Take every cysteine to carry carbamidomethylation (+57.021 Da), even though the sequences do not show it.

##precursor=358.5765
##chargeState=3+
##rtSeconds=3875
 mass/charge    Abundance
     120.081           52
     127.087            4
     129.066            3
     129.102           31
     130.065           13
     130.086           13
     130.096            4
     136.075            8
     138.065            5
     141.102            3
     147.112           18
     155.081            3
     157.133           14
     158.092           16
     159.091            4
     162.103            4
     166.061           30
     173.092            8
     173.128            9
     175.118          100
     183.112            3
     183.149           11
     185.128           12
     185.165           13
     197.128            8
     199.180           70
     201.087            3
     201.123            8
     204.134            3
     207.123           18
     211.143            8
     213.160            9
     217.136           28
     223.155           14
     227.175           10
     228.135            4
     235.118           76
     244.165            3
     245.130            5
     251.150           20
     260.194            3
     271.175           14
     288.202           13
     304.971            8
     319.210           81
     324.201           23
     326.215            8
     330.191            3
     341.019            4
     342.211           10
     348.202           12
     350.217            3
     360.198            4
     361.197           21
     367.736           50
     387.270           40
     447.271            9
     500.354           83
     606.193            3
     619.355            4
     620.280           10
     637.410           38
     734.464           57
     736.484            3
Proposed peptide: ILIPHLVIR
Probability: 99%
Modified residues: none | Calculated mass: 1072.7121 Da | Precursor error: -4.1 ppm | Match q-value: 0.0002 | Species: Mus musculus | Observed mass: 1072.708 Da
Fragment annotation: y1 at 175.118, y2 at 288.202, y3 at 387.270, y4 at 500.354, y5 at 637.410, y5^2 at 319.210, y6 at 734.464, y6^2 at 367.736, b2 at 227.175, y1-NH3 at 158.092, y2-NH3 at 271.175, a2 at 199.180, int IP-CO at 183.149, int LV-CO at 185.165, int PH-CO at 207.123, int IP at 211.143, int LV at 213.160, int HL-CO at 223.155, int PH at 235.118, int HL at 251.150, int IPH at 348.202, int HLV at 350.217, int PHLV at 447.271

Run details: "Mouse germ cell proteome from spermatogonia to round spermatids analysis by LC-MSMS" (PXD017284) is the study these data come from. The origin of the sample is Mus musculus. The peptides result from digestion with trypsin. Precursors were fragmented using HCD; instrument: Q Exactive HF.